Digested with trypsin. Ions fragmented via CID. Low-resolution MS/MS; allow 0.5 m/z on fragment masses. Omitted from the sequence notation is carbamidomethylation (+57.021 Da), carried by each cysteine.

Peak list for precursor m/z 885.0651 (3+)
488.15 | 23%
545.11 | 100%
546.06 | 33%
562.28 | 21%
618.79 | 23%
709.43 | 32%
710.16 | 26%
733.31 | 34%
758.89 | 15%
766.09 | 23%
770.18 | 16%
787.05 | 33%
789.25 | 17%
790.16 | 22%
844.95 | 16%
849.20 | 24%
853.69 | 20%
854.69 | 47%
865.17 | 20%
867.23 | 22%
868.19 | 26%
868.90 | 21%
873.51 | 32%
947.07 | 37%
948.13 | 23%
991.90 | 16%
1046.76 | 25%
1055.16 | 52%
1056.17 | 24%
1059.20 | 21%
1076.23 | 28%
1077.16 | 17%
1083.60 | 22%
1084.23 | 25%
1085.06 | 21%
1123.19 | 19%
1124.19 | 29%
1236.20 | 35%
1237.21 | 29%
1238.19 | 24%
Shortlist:
#1 LPGYGM[Oxidation]CTNIINGGLECGGQGPDTR, 90%
Elemental formula: C108H173N33O39S3; Mass error: +0.2 ppm; Intensity explained: 58%; Measured neutral mass: 2652.173 Da; Order not shown by the fragments: L1-I10, N12-G14, G18-Q20, G21-R25
Marked peaks:
y5 545.11
y8 787.05
y9 947.07
y10 1076.23
y14^2 709.43
y15^2 766.09
b11 1236.20
b14^2 733.31
b15^2 789.25
b16^2 853.69
b20^2 1055.16
y8-17 770.18
y10-17 1059.20
b16-18^2 844.95
a8 868.19
y4 or b5 488.15
y20^2 or b21^2 1083.60
y5 13C 546.06
y9 13C 948.13
y10 13C 1077.16
b11 13C 1237.21